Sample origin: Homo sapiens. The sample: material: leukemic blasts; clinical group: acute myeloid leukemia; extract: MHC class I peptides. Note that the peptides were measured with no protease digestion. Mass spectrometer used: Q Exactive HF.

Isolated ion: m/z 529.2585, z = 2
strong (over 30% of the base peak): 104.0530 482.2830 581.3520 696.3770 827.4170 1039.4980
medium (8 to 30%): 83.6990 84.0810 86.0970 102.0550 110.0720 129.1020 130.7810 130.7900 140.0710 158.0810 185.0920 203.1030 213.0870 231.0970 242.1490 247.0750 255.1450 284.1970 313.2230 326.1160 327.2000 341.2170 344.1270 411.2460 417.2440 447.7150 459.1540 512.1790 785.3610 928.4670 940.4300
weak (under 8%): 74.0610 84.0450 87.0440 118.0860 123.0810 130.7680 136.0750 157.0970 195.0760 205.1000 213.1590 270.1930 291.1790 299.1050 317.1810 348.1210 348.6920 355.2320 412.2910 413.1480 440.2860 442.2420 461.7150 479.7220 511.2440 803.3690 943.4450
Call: ETMDVARHV, 99%
PTMs: none; Molecular formula: C43H72N14O15S; Precursor mass error: +0.2 ppm; Share of listed intensity explained: 60%; Cleavages seen: 8 of 8; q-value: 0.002; Source protein: Signal transducer and activator of transcription 5A (STAT5A, P42229); Position in protein: 756-764
Ion assignments: 74.0610 = Imm-T, 84.0450 = Imm-E-H2O, 102.0550 = a1, 104.0530 = Imm-M, 110.0720 = Imm-H, 118.0860 = y1, 203.1030 = a2, 213.0870 = b2-H2O, 231.0970 = b2, 247.0750 = int. MD, 255.1450 = y2, 291.1790 = y5 2+, 344.1270 = b3-H2O, 348.1210 = int. TMD, 348.6920 = y6 2+, 411.2460 = y3, 442.2420 = int. DVAR, 459.1540 = b4-H2O, 461.7150 = b8-H2O 2+, 482.2830 = y4, 581.3520 = y5, 696.3770 = y6, 785.3610 = b7-H2O, 803.3690 = b7, 827.4170 = y7, 928.4670 = y8, 940.4300 = b8